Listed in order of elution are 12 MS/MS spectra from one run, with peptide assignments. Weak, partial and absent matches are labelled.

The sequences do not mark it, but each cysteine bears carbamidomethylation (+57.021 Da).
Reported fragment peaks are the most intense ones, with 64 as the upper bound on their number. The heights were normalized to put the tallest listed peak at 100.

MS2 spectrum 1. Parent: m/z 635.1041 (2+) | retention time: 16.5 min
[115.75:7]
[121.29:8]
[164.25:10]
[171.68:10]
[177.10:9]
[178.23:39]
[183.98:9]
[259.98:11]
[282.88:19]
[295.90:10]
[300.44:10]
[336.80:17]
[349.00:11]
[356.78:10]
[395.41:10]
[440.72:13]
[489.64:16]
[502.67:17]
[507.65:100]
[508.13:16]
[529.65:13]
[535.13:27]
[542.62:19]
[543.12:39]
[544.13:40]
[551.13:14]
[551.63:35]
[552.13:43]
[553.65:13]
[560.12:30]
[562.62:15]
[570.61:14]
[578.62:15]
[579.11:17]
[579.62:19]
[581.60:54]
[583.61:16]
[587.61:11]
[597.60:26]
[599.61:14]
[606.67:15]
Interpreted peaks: none made
Possible identities: unknown
Observed mass: 1268.194 Da

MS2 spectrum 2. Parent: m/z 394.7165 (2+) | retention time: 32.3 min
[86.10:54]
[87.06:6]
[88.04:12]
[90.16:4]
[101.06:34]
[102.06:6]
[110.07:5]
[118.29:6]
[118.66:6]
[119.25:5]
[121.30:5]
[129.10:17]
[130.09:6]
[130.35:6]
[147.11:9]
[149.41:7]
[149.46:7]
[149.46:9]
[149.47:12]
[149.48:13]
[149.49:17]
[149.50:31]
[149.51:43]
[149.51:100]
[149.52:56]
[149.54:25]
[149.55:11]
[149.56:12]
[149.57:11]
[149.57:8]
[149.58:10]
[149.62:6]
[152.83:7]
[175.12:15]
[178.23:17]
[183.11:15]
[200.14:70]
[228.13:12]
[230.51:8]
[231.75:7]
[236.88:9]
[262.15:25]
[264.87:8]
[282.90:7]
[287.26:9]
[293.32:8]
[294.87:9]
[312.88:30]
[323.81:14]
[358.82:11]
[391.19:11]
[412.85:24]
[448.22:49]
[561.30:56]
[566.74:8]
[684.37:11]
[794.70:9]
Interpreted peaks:
a2	200.14
y5	561.30
imm L/I	86.10
y4	448.22
y2	262.15
y1	175.12
b2	228.13
y3	391.19
imm E	102.06
a1	87.06
Possible identities: {"NLIGESR": 0.85}
Explained intensity: 30% | Protein match: Nucleoporin NUP221 (PBANKA_0416300, A0A509AG40) | Observed mass: 787.418 Da

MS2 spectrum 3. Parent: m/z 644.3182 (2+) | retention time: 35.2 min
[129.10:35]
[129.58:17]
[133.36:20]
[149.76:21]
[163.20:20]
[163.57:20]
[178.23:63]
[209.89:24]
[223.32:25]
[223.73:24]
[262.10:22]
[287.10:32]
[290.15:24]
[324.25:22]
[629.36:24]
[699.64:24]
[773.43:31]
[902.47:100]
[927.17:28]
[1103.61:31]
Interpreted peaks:
y8	902.47
b3	287.10
y7	773.43
Possible identities: {"GDNVEANATQIR": 0.90}
Explained intensity: 27% | Protein match: Phospholipid-transporting ATPase (PBANKA_1434800, A0A509AQN4) | Observed mass: 1286.622 Da

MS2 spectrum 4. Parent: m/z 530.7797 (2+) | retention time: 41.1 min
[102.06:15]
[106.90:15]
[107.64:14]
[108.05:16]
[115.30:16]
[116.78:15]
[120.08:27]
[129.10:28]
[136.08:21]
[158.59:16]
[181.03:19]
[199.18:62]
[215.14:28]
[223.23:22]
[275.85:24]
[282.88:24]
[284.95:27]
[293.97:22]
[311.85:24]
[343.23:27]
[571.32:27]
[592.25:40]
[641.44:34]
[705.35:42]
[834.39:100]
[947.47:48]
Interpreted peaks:
y7	834.39
a2	199.18
y8	947.47
y6	705.35
y5	592.25
y1-H2O	129.10
imm E	102.06
Possible identities: {"IIEIDDTNK": 0.90}
Explained intensity: 44% | Protein match: WD repeat-containing protein, putative (PBANKA_0909900, A0A509AJV4) | Observed mass: 1059.545 Da

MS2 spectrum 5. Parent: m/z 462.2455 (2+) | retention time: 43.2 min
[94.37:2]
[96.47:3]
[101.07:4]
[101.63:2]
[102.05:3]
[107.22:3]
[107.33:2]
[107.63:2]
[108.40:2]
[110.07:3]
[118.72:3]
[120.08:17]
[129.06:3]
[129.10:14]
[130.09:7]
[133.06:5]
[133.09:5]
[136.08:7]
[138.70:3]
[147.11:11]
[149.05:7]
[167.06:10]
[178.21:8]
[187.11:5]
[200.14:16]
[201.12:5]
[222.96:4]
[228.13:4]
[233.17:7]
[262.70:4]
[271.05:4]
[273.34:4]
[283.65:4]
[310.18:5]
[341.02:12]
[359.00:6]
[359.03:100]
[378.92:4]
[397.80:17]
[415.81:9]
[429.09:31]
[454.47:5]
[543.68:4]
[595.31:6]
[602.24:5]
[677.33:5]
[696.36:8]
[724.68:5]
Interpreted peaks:
a2	200.14
y1-H2O	129.10
y1	147.11
y6	696.36
imm Y	136.08
y1-NH3	130.09
y5	595.31
y2	310.18
b2	228.13
Possible identities: {"NLTDGIYK": 0.65}
Observed mass: 922.476 Da

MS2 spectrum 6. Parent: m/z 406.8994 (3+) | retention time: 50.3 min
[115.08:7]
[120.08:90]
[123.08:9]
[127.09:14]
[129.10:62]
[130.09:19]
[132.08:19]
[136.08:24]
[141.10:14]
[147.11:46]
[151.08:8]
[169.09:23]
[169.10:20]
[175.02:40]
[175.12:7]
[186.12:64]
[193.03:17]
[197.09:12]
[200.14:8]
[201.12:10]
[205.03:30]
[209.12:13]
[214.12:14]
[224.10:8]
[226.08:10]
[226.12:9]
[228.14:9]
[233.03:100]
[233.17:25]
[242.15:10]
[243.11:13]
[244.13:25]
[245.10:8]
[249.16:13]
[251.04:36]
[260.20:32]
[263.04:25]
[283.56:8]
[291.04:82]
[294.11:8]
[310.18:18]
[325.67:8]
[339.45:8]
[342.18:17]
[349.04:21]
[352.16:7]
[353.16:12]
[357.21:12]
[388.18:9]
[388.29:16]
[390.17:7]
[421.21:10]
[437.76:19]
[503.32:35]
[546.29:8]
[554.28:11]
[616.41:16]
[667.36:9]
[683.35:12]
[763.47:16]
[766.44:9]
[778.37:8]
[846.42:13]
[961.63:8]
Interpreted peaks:
imm F	120.08
a2	186.12
y1-H2O	129.10
y1	147.11
y4	503.32
y2	260.20
y7-NH3++	437.76
y1-NH3	130.09
int. VNQ	342.18
y3	388.29
y6	763.47
y5	616.41
b2	214.12
int. IDK	357.21
b2-NH3	197.09
Possible identities: {"NVNQFIDKLK": 0.99}
Explained intensity: 36% | Protein match: Condensin-2 complex subunit D3, putative (PBANKA_0913000, A0A509ALG6) | Observed mass: 1217.676 Da

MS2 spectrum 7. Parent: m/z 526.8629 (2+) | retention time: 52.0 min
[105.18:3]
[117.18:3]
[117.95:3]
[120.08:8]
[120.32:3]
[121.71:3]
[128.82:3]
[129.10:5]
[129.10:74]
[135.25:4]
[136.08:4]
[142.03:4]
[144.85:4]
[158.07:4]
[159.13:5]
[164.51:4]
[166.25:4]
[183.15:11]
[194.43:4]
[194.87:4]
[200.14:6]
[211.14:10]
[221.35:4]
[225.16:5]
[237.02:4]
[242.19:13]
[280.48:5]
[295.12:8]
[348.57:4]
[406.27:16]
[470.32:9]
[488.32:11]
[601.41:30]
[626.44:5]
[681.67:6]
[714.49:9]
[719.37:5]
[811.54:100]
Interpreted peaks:
y7	811.54
y5	601.41
y7++	406.27
b2	242.19
int. PL-CO	183.15
y4	488.32
int. PL	211.14
y6	714.49
y8++	470.32
b2-NH3	225.16
Possible identities: {"LKPLIVTIR": 0.95}
Explained intensity: 52% | Protein match: DNA repair protein rhp16, putative (PBANKA_1463700, A0A509AWK1) | Observed mass: 1051.711 Da

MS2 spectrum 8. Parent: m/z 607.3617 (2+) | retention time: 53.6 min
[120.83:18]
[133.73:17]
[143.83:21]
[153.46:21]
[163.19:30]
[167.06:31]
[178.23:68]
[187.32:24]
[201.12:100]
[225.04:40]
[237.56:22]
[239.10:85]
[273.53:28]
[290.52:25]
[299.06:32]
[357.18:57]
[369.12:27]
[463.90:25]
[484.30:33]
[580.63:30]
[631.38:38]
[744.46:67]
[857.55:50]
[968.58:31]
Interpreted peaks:
a2	201.12
y6	744.46
b3	357.18
y7	857.55
y5	631.38
y8-H2O++	484.30
y8-NH3	968.58
Possible identities: {"DIQILENIKK": 0.80}
Observed mass: 1212.709 Da

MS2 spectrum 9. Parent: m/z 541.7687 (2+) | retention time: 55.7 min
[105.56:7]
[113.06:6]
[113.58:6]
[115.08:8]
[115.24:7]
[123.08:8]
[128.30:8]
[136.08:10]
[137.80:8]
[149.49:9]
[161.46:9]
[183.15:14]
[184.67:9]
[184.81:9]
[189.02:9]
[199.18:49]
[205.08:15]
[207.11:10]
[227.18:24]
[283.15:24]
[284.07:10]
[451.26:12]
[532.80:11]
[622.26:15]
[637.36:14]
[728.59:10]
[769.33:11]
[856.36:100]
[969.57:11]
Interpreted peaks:
y7	856.36
a2	199.18
b2	227.18
y5	622.26
y6	769.33
Possible identities: {"LLSFNMSDR": 0.75}
Observed mass: 1081.523 Da

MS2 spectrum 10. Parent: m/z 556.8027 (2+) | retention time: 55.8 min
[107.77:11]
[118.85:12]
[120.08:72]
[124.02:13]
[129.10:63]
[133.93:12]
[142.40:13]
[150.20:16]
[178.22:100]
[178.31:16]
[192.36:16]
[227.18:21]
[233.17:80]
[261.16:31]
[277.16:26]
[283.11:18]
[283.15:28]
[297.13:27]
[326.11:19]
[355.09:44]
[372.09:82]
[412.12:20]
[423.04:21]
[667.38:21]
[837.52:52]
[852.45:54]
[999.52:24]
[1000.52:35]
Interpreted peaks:
a2	233.17
imm F	120.08
y1-H2O	129.10
b7	852.45
b2	261.16
y8	999.52
Possible identities: {"IFSDIYLNK": 0.70}
Observed mass: 1111.591 Da

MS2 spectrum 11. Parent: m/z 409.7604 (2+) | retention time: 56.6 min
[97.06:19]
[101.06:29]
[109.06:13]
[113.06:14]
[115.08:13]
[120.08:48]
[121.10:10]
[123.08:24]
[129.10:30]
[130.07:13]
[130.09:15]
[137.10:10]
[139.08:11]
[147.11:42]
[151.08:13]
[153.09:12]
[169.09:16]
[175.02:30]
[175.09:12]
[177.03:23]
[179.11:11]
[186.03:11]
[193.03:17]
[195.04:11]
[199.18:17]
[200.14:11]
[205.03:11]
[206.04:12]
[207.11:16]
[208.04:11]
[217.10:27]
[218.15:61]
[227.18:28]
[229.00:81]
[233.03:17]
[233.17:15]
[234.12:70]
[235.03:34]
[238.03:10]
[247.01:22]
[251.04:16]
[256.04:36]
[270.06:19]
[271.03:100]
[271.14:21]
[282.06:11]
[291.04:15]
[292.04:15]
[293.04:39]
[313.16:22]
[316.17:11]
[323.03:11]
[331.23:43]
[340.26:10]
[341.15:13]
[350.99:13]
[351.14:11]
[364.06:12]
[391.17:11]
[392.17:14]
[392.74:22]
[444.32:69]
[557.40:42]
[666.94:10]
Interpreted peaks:
a2	234.12
y4	444.32
y2	218.15
imm F	120.08
y3	331.23
y5	557.40
y1	147.11
y1-H2O	129.10
y1-NH3	130.09
y2-H2O	200.14
int. IIL	340.26
Possible identities: {"NFIILAK": 0.90}
Explained intensity: 30% | Protein match: Condensin complex subunit 1, putative (PBANKA_1038900, A0A509AKA7) | Observed mass: 817.506 Da

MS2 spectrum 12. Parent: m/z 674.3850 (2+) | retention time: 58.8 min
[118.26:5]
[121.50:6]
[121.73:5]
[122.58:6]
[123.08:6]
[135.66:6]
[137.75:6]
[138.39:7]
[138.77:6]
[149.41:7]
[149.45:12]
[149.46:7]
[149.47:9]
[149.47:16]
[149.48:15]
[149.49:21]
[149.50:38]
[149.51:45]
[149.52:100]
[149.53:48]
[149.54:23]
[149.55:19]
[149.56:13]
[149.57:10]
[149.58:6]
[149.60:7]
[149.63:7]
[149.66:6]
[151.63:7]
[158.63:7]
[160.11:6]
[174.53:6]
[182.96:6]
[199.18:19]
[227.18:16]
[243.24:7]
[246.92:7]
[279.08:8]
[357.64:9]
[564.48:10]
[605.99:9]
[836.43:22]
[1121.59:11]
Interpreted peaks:
y7	836.43
a2	199.18
b2	227.18
y10	1121.59
Possible identities: {"LLATLVNNNFTK": 0.30}
Observed mass: 1346.755 Da

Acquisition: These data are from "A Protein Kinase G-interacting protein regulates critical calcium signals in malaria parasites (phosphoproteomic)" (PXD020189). The sample is from Plasmodium berghei ANKA. Experimental condition: strain: ANKA. The peptides result from digestion with trypsin. MS instrument: Orbitrap Fusion Lumos.